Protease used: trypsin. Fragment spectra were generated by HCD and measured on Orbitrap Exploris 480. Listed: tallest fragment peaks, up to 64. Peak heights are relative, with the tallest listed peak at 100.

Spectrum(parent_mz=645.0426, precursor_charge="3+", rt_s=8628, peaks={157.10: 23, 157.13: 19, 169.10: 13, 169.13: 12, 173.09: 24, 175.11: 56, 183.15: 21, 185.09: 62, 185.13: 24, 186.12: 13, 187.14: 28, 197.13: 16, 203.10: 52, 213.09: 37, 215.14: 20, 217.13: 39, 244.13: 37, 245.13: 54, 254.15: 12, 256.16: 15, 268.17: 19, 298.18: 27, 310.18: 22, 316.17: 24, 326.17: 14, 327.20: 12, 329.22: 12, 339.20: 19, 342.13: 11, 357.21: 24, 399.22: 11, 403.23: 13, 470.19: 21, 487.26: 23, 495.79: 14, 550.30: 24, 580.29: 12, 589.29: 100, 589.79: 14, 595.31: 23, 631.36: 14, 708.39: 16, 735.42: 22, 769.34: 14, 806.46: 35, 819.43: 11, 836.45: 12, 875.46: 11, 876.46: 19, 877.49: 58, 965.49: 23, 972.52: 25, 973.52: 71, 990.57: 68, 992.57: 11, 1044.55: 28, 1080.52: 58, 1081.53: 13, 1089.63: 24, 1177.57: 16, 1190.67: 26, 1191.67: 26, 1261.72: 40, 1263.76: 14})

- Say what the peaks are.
  403.23 (y5) | 550.30 (y6) | 735.42 (y7) | 806.46 (y8) | 877.49 (y9) | 990.57 (y10) | 495.79 (y10++) | 1089.63 (y11) | 1190.67 (y12) | 1261.72 (y13) | 631.36 (y13++) | 203.10 (b2) | 185.09 (b2-H2O) | 298.18 (b3-H2O) | 399.22 (b4-H2O) | 175.11 (a2) | 244.13 (int(TAA)) | 256.16 (int(AAI)) | 327.20 (int(AAIA)) | 357.21 (int(LTAA)) | 1191.67 (y12 13C)

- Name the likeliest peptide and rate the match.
  TTLTAAIATVLAAK[+57.0215]FGGAAK (prob. 90%)

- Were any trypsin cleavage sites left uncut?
  Zero missed sites.

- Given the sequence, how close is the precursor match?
  The theoretical value, m/z 645.0421, yields a relative error of +0.8 ppm.